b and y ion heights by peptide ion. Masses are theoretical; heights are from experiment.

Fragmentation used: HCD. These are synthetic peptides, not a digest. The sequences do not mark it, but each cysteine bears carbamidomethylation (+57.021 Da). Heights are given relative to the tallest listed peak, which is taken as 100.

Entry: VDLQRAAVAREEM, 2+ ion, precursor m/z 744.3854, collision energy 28
540.817 <3> (b10(2+)),
605.339 <6> (b11(2+)),
637.338 <100> (y11(2+)),
669.860 <11> (b12(2+)),
876.424 <6> (y8)

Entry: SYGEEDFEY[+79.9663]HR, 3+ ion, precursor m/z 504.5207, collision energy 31
175.119 <46> (y1),
251.103 <15> (b2),
308.124 <4> (b3),
312.178 <13> (y2),
416.163 <23> (y5(2+)),
473.676 <17> (y6(2+)),
538.198 <29> (y7(2+)),
555.208 <42> (y3),
631.230 <100> (y9(2+)),
684.250 <45> (y4),
831.319 <43> (y5),
946.345 <34> (y6),
1075.388 <17> (y7)

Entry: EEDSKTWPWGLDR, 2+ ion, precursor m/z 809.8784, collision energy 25
175.119 <15> (y1),
259.092 <1> (b2),
290.146 <2> (y2),
374.119 <3> (b3),
460.251 <8> (y4),
461.151 <3> (b4),
579.806 <6> (y9(2+)),
589.246 <12> (b5),
623.322 <36> (y10(2+)),
646.331 <6> (y5),
680.836 <21> (y11(2+)),
690.294 <22> (b6),
743.383 <100> (y6),
745.357 <11> (y12(2+)),
876.373 <26> (b7),
929.463 <38> (y7),
973.426 <2> (b8),
1030.510 <46> (y8),
1158.605 <3> (y9),
1245.637 <2> (y10),
1360.664 <2> (y11),
1444.638 <6> (b12)

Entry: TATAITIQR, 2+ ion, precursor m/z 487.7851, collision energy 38
173.092 <68> (b2),
175.119 <28> (y1),
274.140 <11> (b3),
303.178 <12> (y2),
315.700 <2> (y5(2+)),
345.177 <4> (b4),
416.262 <21> (y3),
517.309 <100> (y4),
630.393 <79> (y5),
701.430 <61> (y6),
802.478 <73> (y7),
873.515 <6> (y8)

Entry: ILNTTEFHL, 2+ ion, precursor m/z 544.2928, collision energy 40
132.102 <2> (y1),
227.175 <27> (b2),
269.161 <100> (y2),
341.218 <3> (b3),
416.229 <35> (y3),
545.272 <13> (y4),
646.320 <15> (y5),
747.367 <13> (y6),
861.410 <29> (y7),
956.484 <2> (b8),
974.494 <10> (y8)

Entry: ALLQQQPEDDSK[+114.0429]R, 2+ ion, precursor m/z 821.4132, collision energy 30
175.119 <3> (y1),
185.128 <13> (b2),
298.213 <8> (b3),
417.257 <1> (y2),
426.271 <7> (b4),
480.723 <5> (y7(2+)),
504.289 <9> (y3),
554.330 <7> (b5),
619.316 <7> (y4),
672.811 <2> (y10(2+)),
682.388 <6> (b6),
729.353 <4> (y11(2+)),
734.343 <5> (y5),
863.385 <3> (y6),
960.438 <100> (y7),
1088.497 <18> (y8),
1216.555 <14> (y9),
1344.614 <5> (y10),
1457.698 <1> (y11)

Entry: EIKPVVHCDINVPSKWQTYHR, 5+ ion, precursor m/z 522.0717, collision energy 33
156.593 <1> (y2(2+)),
175.119 <17> (y1),
238.124 <1> (y3(2+)),
243.134 <3> (b2),
312.178 <13> (y2),
401.540 <18> (y9(3+)),
445.717 <5> (y6(2+)),
475.241 <20> (y3),
482.258 <2> (b8(2+)),
509.764 <19> (y7(2+)),
510.272 <10> (y12(3+)),
530.277 <2> (b14(3+)),
539.771 <23> (b9(2+)),
553.281 <31> (y8(2+)),
576.289 <21> (y4),
596.313 <13> (b10(2+)),
601.807 <100> (y9(2+)),
651.341 <3> (y10(2+)),
653.335 <17> (b11(2+)),
666.419 <2> (b6),
704.347 <31> (y5),
890.427 <51> (y6),
1018.522 <5> (y7),
1078.535 <1> (b9),
1105.554 <7> (y8),
1202.607 <1> (y9)

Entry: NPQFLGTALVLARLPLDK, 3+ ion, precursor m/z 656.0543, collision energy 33
147.113 <29> (y1),
212.103 <21> (b2),
262.140 <26> (y2),
340.162 <27> (b3),
371.235 <24> (y6(2+)),
472.277 <34> (y4),
487.230 <9> (b4),
512.829 <8> (y9(2+)),
569.371 <19> (y10(2+)),
585.361 <10> (y5),
604.890 <13> (y11(2+)),
655.414 <22> (y12(2+)),
683.924 <100> (y13(2+)),
740.466 <54> (y14(2+)),
741.462 <27> (y6),
812.499 <32> (y7),
814.001 <87> (y15(2+)),
829.420 <3> (b8),
878.030 <11> (y16(2+)),
925.583 <54> (y8),
1024.651 <34> (y9),
1137.735 <21> (y10),
1208.772 <10> (y11),
1366.842 <13> (y13)

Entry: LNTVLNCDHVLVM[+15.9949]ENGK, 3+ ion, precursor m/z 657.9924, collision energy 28
147.113 <1> (y1),
204.134 <6> (y2),
228.134 <39> (b2),
318.177 <6> (y3),
329.182 <15> (b3),
428.250 <4> (b4),
447.220 <4> (y4),
521.771 <1> (y9(2+)),
594.255 <10> (y5),
659.300 <7> (y11(2+)),
693.324 <10> (y6),
716.321 <35> (y12(2+)),
772.863 <100> (y13(2+)),
806.408 <15> (y7),
822.398 <39> (y14(2+)),
827.900 <2> (b14(2+)),
872.921 <70> (y15(2+)),
905.476 <6> (y8),
913.432 <1> (b16(2+)),
929.943 <18> (y16(2+)),
930.435 <20> (b8),
1042.535 <4> (y9),
1157.562 <1> (y10),
1317.593 <1> (y11),
1431.635 <1> (y12)